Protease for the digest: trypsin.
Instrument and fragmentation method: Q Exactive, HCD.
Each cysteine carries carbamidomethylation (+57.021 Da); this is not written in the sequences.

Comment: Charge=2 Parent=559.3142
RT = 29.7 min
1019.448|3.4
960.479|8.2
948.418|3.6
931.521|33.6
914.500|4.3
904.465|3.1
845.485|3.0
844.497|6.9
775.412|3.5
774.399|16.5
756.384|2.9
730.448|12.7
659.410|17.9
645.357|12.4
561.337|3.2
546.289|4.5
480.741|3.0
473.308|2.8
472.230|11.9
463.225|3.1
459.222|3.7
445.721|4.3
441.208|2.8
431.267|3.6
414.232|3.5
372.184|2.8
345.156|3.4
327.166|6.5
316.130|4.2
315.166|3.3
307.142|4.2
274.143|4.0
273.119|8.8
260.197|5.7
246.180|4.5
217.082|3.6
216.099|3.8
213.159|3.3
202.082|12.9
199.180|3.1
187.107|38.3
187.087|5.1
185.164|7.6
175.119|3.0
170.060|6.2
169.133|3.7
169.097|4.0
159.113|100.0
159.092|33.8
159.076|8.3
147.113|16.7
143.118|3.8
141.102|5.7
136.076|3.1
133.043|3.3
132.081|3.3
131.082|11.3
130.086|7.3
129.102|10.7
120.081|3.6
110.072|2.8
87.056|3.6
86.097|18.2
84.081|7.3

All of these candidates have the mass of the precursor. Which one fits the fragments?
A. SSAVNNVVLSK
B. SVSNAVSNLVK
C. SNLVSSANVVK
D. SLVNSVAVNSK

B. Matched ions (b and y): 3 for A, 10 for B, 5 for C and 2 for D.

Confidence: 99%
Fragment assignments:
147.113  y1 +K
246.180  y2 +V
473.308  y4 +NL
659.410  y6 +VS
730.448  y7 +A
844.497  y8 +N
931.521  y9 +S
187.107  b2 +SV
274.143  b3 +S
459.222  b5 +NA
129.102  y1-H2O
130.086  y1-NH3
414.232  y8-NH3^2+
914.500  y9-NH3
169.097  b2-H2O
441.208  b5-H2O
159.113  a2
185.164  int LV-CO
202.082  int SN
213.159  int LV
273.119  int SNA
315.166  int SNL
84.081  immonium K-NH3
86.097  immonium L/I
87.056  immonium N
Likely interfering peptide: SAWEVDNGIK/2 at m/z 559.78, with b2 159.076, y2 260.197, b3 345.156, y5 546.289, y6 645.357, y7 774.399, y8 960.479